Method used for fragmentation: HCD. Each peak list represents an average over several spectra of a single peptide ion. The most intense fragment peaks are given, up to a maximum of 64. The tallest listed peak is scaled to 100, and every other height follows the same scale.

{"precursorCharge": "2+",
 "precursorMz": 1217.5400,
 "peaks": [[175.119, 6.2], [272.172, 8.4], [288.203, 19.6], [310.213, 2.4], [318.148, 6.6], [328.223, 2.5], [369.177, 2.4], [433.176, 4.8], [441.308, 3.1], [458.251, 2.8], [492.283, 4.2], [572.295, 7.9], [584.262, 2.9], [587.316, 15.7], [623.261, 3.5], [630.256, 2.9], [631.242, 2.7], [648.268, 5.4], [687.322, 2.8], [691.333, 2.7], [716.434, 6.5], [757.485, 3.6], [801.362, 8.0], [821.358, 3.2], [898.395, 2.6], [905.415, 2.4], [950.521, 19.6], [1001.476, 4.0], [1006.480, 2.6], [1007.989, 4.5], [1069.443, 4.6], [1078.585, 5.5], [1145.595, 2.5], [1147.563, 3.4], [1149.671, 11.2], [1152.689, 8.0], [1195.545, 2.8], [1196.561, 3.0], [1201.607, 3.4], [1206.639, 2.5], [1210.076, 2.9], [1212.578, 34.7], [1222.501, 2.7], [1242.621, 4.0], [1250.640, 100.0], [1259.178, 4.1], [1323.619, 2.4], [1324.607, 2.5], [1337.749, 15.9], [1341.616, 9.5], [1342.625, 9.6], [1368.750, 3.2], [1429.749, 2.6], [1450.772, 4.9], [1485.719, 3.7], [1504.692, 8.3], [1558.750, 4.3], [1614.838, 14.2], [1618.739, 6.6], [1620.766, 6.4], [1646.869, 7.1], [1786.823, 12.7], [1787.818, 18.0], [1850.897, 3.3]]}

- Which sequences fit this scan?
  M[Oxidation]GIDTNPANYEPNSINDNWPR
Confidence in the match: firm, 99%

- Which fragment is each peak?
  175.119 y1, 272.172 y2, 318.148 b3, 369.177 b4-CH4SO, 433.176 b4, 458.251 y3, 572.295 y4, 584.262 b6-CH4SO, 630.256 b6-H2O, 631.242 b6-NH3, 648.268 b6, 687.322 y5, 801.362 y6, 1001.476 y8, 1195.545 y10-NH3, 1196.561 y10-NH3 iso1, 1212.578 y10, 1222.501 b11, 1323.619 y11-H2O, 1324.607 y11-NH3, 1341.616 y11, 1342.625 y11 iso1, 1504.692 y12, 1618.739 y13, 1786.823 y15, 1787.818 y15 iso1

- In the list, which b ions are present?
  b3, b4, b6 and b11.

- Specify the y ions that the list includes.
  y1, y2, y3, y4, y5, y6, y8, y10, y11, y12, y13 and y15.

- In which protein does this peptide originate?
  Catalase HPII (katE, P21179), residues 451 to 471.

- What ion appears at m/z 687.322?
  The peak at m/z 687.322 is the ion y5, which here means the last 5 residues (DNWPR), charge 1+.